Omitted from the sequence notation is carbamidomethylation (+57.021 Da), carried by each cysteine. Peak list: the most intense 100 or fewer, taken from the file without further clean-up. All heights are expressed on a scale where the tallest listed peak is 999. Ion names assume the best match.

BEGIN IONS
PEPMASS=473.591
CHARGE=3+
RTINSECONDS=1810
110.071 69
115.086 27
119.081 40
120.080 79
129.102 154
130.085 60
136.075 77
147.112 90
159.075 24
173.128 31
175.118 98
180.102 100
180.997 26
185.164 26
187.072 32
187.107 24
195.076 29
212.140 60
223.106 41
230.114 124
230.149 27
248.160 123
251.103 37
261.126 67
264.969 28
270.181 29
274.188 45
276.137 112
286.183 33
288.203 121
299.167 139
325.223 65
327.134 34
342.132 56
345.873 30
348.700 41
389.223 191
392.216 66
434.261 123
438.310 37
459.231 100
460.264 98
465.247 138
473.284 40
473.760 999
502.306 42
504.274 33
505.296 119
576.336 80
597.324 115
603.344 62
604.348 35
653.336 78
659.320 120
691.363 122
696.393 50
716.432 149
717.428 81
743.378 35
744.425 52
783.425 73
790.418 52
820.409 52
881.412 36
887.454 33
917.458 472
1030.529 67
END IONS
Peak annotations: y1-H2O at 129.102; y1-NH3 at 130.085; y1 at 147.112; internal AAS at 230.114; y2-H2O at 230.149; y2 at 248.160; b2 at 261.126; b3-CH4SO at 325.223; internal PED at 342.132; b3 at 389.223; y4 at 434.261; b4-CH4SO at 438.310; y9(2+) at 459.231; b4 at 502.306; y5 at 505.296; y6 at 576.336; y12(2+) at 653.336; y7 at 691.363; y8 at 820.409; y9 at 917.458; y10 at 1030.529
Candidate sequences:
1) IM[Oxidation]KIPEDAASVTK: near certain, 99%
Elemental formula: C61H107N15O21S
Theoretical neutral mass: 1417.7487 Da
Intensity explained: 38%
Backbone bonds with an ion: 11 of 12
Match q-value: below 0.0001
Precursor neutral mass: 1417.751 Da

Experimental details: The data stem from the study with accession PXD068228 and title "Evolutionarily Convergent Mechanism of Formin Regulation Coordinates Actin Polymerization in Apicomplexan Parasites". This sample is of Toxoplasma gondii ME49 origin. Experimental condition: strain: ME49; extract: in-gel tryptic digest. The proteins underwent trypsin digestion. Mass spectrometer used: Orbitrap Eclipse.